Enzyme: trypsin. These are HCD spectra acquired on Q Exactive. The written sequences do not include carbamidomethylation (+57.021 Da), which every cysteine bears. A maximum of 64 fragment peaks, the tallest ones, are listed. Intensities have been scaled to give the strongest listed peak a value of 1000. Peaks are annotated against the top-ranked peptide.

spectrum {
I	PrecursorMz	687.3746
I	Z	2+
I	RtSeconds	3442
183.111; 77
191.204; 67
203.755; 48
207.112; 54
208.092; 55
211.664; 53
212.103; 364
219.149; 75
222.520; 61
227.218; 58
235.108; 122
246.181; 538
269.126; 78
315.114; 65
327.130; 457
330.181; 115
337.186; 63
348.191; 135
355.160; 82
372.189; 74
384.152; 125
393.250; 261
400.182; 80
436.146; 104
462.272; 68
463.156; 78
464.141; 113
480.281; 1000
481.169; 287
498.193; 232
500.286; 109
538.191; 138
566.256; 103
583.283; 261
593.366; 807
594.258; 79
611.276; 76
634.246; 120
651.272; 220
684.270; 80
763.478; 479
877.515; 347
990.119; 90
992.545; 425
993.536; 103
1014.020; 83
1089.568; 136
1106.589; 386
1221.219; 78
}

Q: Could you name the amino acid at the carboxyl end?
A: K = lysine.

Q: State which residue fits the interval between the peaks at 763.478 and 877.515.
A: Observed 114.037, residue mass 114.043, matched to asparagine (N).

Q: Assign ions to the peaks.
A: 207.112 internal-SF-CO, 212.103 internal-PN, 235.108 internal-SF, 246.181 y2, 269.126 internal-GPN, 327.130 internal-PND, 330.181 internal-ISF-H2O, 348.191 internal-ISF, 384.152 internal-GPND, 393.250 y3, 400.182 internal-DNGI, 462.272 y4-H2O, 480.281 y4, 498.193 internal-PNDNG, 583.283 a6, 593.366 y5, 594.258 b6-NH3, 611.276 b6, 651.272 b7-NH3, 763.478 y7, 877.515 y8, 992.545 y9, 1089.568 y10-NH3, 1106.589 y10

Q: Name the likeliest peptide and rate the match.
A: IGPNDNGIISFVK 99%

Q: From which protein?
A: Clathrin heavy chain (LMXM_36_1630, E9AST4), residues 330 to 342.